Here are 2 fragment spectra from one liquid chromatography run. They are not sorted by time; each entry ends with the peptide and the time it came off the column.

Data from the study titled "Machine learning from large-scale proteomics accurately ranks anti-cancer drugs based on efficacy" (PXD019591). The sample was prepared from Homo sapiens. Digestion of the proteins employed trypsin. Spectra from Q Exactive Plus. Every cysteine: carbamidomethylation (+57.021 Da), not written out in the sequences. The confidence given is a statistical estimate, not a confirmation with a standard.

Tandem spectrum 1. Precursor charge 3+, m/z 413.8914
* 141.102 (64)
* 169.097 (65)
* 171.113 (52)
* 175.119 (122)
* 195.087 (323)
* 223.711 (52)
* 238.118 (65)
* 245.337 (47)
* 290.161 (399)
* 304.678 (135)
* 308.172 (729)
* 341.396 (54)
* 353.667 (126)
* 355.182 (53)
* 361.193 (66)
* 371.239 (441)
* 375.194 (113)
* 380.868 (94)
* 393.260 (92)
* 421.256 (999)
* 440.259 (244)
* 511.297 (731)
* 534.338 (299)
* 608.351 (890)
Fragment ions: y1+ +R = 175.119 | y3+ +PV = 371.239 | y6++ +PAS(+79.97) = 353.667 | b2+ +HG = 195.087 | b3+ +L = 308.172 | b4+ +L = 421.256 | b5+ +L = 534.338 | y4-H3PO4+ = 440.259 | y5-H3PO4+ = 511.297 | y6-H3PO4+ = 608.351 | y6-H3PO4++ = 304.678 | b3-H2O+ = 290.161 | a4+ = 393.260 | int(PA-CO) = 141.102 | int(PA) = 169.097 | int(GL) = 171.113
Top candidate: HGLLLPAS(+79.97)PVR
Confidence: 99%
Alternative assignments: nothing close
Retention time: 46.9 min

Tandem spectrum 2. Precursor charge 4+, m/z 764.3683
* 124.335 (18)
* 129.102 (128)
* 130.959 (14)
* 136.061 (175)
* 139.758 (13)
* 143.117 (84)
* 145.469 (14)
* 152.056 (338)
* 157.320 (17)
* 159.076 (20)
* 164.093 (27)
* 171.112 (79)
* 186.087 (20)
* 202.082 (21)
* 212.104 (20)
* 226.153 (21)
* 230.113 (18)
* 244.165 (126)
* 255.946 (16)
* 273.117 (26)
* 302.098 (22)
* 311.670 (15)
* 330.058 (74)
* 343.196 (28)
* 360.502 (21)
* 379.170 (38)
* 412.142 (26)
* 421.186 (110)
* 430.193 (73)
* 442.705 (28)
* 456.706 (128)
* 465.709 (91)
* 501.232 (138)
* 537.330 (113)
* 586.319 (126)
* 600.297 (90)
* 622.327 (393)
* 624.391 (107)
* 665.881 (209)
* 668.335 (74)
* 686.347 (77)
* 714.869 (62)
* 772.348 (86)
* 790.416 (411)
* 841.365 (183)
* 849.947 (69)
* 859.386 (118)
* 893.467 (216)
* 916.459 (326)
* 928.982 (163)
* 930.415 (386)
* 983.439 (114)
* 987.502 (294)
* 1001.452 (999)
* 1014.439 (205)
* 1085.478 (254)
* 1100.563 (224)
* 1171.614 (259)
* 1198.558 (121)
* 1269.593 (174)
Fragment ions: y2+ +PK = 244.165 | y6+ = 622.327 | y6++ = 311.670 | y8+ +PA = 790.416 | y10+ +GS(+79.97) = 1014.439 | y11+ +A = 1085.478 | y12+ +L = 1198.558 | y13+ +A = 1269.593 | b3+ +KVD = 343.196 | b6+ +EGA = 600.297 | b8+ +GD = 772.348 | b9+ +S = 859.386 | b9++ = 430.193 | b10+ +A = 930.415 | b10++ = 465.709 | b11+ +A = 1001.452 | b11++ = 501.232 | y1-H2O+ = 129.102 | y2-H2O+ = 226.153 | y10-H3PO4+ = 916.459 | y11-H3PO4+ = 987.502 | y13-H3PO4+ = 1171.614 | y13-H3PO4++ = 586.319 | y19-H3PO4++ = 849.947 | y20-H3PO4++ = 893.467 | y21-H3PO4++ = 928.982 | b9-H2O+ = 841.365 | b9-H2O++ = 421.186 | b10-H2O++ = 456.706 | b11-H2O+ = 983.439 | int(AV-CO) = 143.117 | int(SA) = 159.076 | int(AV) = 171.112 | int(GAG) = 186.087 | int(SGG) = 202.082 | int(QT-H2O) = 212.104 | int(QT) = 230.113 | int(ASGG) = 273.117 | int(DEG) = 302.098 | int(PSGH) = 379.170
Top candidate: KVDEGAGDSAAVASGGAQTLALAGS(+79.97)PAPSGHPK
Confidence: 99%
Alternative assignments: nothing close
Retention time: 41.8 min